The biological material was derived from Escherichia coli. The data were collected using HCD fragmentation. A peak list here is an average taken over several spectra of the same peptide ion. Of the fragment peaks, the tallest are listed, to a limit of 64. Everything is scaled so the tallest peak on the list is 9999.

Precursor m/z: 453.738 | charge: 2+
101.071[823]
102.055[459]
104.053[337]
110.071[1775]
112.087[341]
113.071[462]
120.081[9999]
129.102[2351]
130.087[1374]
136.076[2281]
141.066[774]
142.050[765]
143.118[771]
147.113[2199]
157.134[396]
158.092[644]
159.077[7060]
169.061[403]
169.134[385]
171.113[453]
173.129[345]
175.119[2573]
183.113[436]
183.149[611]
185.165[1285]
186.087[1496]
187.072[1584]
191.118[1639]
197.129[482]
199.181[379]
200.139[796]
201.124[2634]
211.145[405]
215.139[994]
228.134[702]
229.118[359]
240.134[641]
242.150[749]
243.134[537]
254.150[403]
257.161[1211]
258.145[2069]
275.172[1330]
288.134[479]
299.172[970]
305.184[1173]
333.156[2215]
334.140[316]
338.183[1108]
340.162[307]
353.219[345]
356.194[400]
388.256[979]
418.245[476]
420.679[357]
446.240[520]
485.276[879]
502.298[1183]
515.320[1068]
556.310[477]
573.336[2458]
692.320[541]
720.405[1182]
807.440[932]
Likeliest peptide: N(+0.98)AFANLQK
Confidence: secure
Molecular formula: C40H63N11O13
Calculated mass: 905.4607 Da
Intensity explained: 61%
Bond coverage: 6 of 7
Residues whose order the peaks leave open: N1-A2
Peak annotations: immonium F at 120.081 | a2 at 159.077 | y5 at 573.336 | y1-H2O at 129.102 | FAN internal at 333.156 | y1 at 147.113 | y2-NH3 at 258.145 | b2 at 187.072 | AN internal at 186.087 | y1-NH3 at 130.087 | y2 at 275.172 | y2-H2O at 257.161 | y4 at 502.298 | y6 at 720.405 | y3 at 388.256 | ANL internal at 299.172 | y4-NH3 at 485.276 | immonium Q at 101.071 | NL-CO internal at 200.139 | LQ internal at 242.150 | NL internal at 228.134 | AN-CO internal at 158.092 | FANL internal at 446.240 | y5-NH3 at 556.310 | b2-H2O at 169.061 | NLQ internal at 356.194 | b3 at 334.140